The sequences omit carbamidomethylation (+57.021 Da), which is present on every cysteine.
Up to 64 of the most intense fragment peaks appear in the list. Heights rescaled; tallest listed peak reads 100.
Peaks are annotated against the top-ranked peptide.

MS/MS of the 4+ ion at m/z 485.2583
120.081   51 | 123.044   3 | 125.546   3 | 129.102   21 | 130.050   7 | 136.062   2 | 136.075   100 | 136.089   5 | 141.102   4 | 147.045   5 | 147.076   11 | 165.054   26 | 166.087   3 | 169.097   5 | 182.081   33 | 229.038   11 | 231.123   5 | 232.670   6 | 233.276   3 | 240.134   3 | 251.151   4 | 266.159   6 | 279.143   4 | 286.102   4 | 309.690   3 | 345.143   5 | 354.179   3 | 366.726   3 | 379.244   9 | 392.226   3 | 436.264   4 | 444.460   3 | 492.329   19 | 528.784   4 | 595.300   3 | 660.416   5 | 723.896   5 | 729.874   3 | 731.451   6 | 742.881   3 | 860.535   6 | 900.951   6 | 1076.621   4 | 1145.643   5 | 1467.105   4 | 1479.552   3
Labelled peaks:
182.081  y1
345.143  y2
266.159  b2
379.244  b3
492.329  b4
660.416  b6
731.451  b7
723.896  b14²⁺
141.102  int(PA-CO)
169.097  int(PA)
240.134  int(PAA)
251.151  int(HL)
354.179  int(PAAN)
120.081  imm(F)
136.075  imm(Y)
Hits:
#1 KHLIPAANTGESKVFYY (confidence 99%)
Theoretical neutral mass: 1937.0047 Da
Error: -0.3 ppm
Bonds covered: 8 of 16
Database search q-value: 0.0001
Protein: 14-3-3 protein epsilon (YWHAE, P62258)
Location: 106-122
Neutral mass: 1937.004 Da
Order taken from the database: K1-H2, P5-A6, N8-V14

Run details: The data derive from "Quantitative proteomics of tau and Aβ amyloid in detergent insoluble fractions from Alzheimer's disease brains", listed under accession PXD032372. Origin (species): Homo sapiens. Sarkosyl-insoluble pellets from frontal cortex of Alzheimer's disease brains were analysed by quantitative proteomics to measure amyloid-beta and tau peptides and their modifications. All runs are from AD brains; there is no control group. Sample conditions: material: frontal cortex; clinical group: Alzheimer's disease. Digest: Lys-N. Acquisition: HCD on Orbitrap Eclipse.